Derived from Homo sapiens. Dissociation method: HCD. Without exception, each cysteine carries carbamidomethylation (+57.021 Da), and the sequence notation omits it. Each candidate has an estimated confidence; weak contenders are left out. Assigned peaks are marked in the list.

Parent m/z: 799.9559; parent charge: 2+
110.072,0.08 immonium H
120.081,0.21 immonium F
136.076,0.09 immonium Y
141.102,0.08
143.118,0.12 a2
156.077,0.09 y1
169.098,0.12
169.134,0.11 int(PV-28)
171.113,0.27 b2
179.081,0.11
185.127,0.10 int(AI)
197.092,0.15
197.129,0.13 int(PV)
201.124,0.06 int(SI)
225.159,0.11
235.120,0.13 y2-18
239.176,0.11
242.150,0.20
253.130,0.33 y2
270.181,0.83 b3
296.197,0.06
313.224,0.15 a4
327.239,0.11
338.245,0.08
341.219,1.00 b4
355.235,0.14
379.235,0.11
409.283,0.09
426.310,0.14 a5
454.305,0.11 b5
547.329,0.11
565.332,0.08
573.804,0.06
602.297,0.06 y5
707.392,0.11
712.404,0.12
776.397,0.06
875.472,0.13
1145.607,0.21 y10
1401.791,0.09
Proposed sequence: GLVAIPVSIFYSVPH
Probability: 99%
PTMs: none
Formula: C78H119N17O19
Organism: Homo sapiens
Neutral mass: 1597.897 Da